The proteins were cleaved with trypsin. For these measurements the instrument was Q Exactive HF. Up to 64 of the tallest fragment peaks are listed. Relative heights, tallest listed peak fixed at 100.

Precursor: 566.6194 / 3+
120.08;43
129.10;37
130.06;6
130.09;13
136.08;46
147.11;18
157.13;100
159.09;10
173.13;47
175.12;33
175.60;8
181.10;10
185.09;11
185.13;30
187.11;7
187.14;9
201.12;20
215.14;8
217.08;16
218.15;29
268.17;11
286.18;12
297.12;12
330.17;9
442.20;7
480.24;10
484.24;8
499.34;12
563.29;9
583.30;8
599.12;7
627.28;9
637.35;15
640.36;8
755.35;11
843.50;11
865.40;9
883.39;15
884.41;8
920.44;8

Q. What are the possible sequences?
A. ALTVSELTQQM(+15.99)FDAK (confident)

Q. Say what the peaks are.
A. Imm-F (120.08); y1-H2O (129.10); y1-NH3 (130.09); y1 (147.11); a2 (157.13); b2 (185.13); internal VS (187.11); internal LT-CO (187.14); y2-NH3 (201.12); internal LT (215.14); internal SE (217.08); y2 (218.15); b3-H2O (268.17); b3 (286.18); internal SEL (330.17); y7^2 (442.20); y4 (480.24); b6-H2O (583.30); y5 (627.28); y6 (755.35); y7-H2O (865.40); y7 (883.39); y8-CH4SO (920.44)

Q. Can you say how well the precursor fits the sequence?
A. Against the calculated m/z of 566.6187, the error is +1.3 ppm.